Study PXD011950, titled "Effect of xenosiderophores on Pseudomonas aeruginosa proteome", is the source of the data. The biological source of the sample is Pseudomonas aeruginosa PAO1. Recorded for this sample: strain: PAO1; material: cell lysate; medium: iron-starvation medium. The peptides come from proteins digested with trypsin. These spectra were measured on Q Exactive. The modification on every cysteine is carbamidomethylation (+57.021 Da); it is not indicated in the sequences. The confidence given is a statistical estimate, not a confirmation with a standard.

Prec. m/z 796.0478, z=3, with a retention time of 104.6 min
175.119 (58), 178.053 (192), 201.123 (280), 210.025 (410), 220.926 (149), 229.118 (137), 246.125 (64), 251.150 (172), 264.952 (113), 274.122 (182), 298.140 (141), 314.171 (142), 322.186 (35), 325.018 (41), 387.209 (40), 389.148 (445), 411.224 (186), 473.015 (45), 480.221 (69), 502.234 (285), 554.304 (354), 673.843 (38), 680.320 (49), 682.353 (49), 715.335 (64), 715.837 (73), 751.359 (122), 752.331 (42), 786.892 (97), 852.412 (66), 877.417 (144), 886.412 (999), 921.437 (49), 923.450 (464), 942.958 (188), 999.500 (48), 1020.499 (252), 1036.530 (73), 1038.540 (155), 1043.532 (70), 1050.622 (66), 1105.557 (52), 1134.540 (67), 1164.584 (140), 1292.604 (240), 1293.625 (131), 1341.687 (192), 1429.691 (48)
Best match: DICLIPSSAHGTNPATASMVGMR, probability 99%
Modified residues: only the fixed ones
Formula: C98H164N30O33S3
Calculated monoisotopic mass: 2385.1239 Da
Precursor mass error: -1.0 ppm
Bonds covered: 13 of 22
Measured neutral mass: 2385.122 Da
Order not fixed by the main ion series: D1-I2, P6-A9, G11-T12, S18-M22
Peak annotations:
175.119  y1
680.320  y6
751.359  y7
852.412  y8
923.450  y9
1020.499  y10
1134.540  y11
1292.604  y13
715.335  y14++
886.412  y18++
942.958  y19++
999.500  y20++
229.118  b2
389.148  b3
502.234  b4
877.417  y18-H2O++
201.123  a2
246.125  IC-CO internal
274.122  IC internal
387.209  ICL internal
480.221  PSSAH internal
715.837  y14++ isotope